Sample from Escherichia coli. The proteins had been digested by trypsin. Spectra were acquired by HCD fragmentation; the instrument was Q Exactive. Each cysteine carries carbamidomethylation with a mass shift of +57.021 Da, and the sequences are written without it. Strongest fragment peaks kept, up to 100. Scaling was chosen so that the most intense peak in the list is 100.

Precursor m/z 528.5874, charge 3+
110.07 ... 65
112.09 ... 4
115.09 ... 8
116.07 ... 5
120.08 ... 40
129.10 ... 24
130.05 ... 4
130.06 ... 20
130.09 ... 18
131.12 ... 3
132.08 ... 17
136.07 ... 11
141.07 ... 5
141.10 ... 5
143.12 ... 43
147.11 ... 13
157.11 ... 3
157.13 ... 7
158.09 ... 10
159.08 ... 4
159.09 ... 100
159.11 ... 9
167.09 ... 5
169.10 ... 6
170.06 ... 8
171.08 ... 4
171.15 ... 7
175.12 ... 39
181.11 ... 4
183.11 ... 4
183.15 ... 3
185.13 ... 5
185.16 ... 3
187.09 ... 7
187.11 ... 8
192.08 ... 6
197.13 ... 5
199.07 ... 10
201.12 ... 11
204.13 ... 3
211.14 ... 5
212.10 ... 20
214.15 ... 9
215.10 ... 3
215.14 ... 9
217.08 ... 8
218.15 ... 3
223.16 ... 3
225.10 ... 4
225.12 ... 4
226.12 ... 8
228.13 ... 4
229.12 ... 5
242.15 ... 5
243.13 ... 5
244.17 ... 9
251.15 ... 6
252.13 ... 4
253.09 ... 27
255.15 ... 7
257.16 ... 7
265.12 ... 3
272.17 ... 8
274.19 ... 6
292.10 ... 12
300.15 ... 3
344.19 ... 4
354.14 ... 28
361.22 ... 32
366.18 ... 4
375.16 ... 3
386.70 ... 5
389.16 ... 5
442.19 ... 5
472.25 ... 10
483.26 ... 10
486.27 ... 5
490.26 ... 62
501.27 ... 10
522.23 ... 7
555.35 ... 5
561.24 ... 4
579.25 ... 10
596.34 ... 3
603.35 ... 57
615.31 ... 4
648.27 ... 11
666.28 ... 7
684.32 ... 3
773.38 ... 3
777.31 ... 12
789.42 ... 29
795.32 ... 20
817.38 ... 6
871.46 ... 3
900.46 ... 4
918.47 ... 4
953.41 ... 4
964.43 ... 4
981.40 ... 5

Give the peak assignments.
[(175.12, "y1+ +R"), (274.19, "y2+ +V"), (361.22, "y3+ +S"), (490.26, "y4+ +E"), (603.35, "y5+ +L"), (789.42, "y6+ +W"), (918.47, "y7+ +E"), (253.09, "b2+ +HD"), (354.14, "b3+ +T"), (522.23, "b5+ +PA"), (579.25, "b6+ +G"), (666.28, "b7+ +S"), (795.32, "b8+ +E"), (981.40, "b9+ +W"), (157.11, "y1-H2O+"), (158.09, "y1-NH3+"), (257.16, "y2-NH3+"), (344.19, "y3-NH3+"), (472.25, "y4-H2O+"), (386.70, "y6-NH3++"), (900.46, "y7-H2O+"), (561.24, "b6-H2O+"), (648.27, "b7-H2O+"), (777.31, "b8-H2O+"), (389.16, "b8-H2O++"), (225.10, "a2+"), (953.41, "a9+"), (141.10, "PA-CO internal"), (169.10, "PA internal"), (187.11, "SV internal"), (199.07, "DT-H2O internal"), (215.14, "LE-CO internal"), (217.08, "DT internal"), (225.12, "LE-H2O internal"), (226.12, "PAG internal"), (243.13, "LE internal"), (442.19, "PAGSE internal"), (110.07, "immonium H"), (112.09, "immonium R-NH3"), (159.09, "immonium W")]

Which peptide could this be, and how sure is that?
HDTPAGSEWLESVR
P(correct): 99%

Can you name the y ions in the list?
y1, y2, y3, y4, y5, y6 and y7.